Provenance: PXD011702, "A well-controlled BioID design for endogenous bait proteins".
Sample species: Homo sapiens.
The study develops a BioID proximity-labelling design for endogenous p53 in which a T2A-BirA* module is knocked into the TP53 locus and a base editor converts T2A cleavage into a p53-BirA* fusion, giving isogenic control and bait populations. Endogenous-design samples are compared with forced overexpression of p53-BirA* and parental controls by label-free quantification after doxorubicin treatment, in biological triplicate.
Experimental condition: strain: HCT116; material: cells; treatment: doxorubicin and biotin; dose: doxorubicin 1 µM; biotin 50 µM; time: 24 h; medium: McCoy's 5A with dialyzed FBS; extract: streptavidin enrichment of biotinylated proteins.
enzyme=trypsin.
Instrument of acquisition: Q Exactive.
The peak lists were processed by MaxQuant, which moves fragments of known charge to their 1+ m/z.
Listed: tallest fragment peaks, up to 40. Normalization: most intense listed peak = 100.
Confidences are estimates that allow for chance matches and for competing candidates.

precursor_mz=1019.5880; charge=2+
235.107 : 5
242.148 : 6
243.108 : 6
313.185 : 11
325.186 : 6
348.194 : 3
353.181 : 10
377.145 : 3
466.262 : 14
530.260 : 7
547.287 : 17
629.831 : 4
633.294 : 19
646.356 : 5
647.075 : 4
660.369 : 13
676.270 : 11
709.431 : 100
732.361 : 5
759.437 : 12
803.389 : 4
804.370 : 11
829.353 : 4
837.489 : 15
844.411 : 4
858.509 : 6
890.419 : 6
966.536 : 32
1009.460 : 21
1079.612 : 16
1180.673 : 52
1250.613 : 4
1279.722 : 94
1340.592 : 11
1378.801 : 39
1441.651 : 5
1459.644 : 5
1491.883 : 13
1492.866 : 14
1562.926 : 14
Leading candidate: YALQALVVTLEQPPNLLR [confident, 99%]
PTMs: none; Theoretical neutral mass: 2037.1623 Da; Explained intensity: 73%; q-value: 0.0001; Order not shown by the fragments: Y1-A2, P13-R18
Interpreted peaks:
- 709.431: y6
- 837.489: y7
- 966.536: y8
- 1079.612: y9
- 1180.673: y10
- 1279.722: y11
- 1378.801: y12
- 1491.883: y13
- 1562.926: y14
- 235.107: b2
- 348.194: b3
- 547.287: b5
- 660.369: b6
- 759.437: b7
- 858.509: b8
- 530.260: b5-NH3
- 242.148: int. LQ
- 313.185: int. ALQ
- 325.186: int. PNL